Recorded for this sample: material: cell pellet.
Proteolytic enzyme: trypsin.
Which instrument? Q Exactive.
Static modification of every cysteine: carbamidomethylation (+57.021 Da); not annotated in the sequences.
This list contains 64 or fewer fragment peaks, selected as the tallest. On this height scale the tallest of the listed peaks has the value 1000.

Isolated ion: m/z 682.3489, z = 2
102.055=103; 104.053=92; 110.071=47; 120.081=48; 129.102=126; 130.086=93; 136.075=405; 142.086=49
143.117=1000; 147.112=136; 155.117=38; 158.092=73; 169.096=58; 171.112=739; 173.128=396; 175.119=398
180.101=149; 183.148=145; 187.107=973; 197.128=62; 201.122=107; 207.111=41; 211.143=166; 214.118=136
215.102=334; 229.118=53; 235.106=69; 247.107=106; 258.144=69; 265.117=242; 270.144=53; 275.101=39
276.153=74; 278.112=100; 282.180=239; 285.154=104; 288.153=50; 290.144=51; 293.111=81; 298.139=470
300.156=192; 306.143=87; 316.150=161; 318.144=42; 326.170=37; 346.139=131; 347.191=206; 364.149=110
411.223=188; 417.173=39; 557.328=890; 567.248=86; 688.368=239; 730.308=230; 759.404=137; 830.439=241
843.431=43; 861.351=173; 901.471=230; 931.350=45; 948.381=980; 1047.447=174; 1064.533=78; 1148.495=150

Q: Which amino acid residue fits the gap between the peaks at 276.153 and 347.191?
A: Taking the difference yields 71.038, in agreement with alanine (A), residue mass 71.037.

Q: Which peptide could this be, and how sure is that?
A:
  AVEYAAAMPLAEK 99%

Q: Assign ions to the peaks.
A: 143.12 [a2+], 557.33 [y5+], 171.11 [b2+], 136.08 [imm(Y)], 830.44 [y8+], 282.18 [int(PLA)], 688.37 [y6+], 901.47 [y9+], 347.19 [y3+], 300.16 [b3+], 411.22 [int(PLAE)], 759.40 [y7+], 214.12 [int(AAA)], 147.11 [y1+], 346.14 [int(EYA-H2O)], 129.10 [y1-H2O+], 364.15 [int(EYA)], 102.06 [imm(E)], 130.09 [y1-NH3+], 104.05 [imm(M)], 306.14 [int(YAA)], 1064.53 [y10+], 276.15 [y2+], 258.14 [y2-H2O+]

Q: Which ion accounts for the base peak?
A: Ion a2+ is the peak at m/z 143.117: the first 2 residues (AV), charge 1+, minus CO.

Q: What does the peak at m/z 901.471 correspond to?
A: The ion y9+ gives the peak at m/z 901.471; it corresponds to the last 9 residues (AAAMPLAEK), charge 1+.